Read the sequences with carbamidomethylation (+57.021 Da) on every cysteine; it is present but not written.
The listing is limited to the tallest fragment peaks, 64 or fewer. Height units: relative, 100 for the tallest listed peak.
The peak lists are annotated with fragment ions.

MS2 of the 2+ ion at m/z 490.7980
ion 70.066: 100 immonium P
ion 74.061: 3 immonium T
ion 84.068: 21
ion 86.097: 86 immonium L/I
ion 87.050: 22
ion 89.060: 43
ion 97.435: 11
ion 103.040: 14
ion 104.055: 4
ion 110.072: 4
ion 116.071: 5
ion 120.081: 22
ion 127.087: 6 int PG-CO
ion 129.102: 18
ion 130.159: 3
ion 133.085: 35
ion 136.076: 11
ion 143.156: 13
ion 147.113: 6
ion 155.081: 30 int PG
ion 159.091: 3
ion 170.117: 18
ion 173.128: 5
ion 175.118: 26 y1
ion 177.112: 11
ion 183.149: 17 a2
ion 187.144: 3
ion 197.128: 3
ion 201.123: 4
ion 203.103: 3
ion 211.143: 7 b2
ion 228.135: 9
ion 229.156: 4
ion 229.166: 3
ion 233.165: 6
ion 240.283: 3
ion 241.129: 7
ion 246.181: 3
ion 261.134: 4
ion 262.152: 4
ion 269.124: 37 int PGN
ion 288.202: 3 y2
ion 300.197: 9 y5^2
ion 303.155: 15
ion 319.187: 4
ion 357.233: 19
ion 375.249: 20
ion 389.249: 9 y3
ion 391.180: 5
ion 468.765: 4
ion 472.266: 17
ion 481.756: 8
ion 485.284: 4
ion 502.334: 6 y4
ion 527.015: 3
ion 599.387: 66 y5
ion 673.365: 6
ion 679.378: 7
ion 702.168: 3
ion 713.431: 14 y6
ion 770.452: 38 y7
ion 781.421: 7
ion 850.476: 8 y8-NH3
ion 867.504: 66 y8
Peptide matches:
1. LPGNPITIR (near certain)
PTMs: none
Calculated mass: 979.5815 Da
Mass error: -0.0 ppm
Intensity explained: 54%
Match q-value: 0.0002
Residues the ladder does not order: none

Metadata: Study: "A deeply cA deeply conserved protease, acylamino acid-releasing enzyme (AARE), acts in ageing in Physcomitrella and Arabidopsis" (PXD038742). Sample details: organism: Physcomitrella patens. The protease used was trypsin. Instrument | Q Exactive.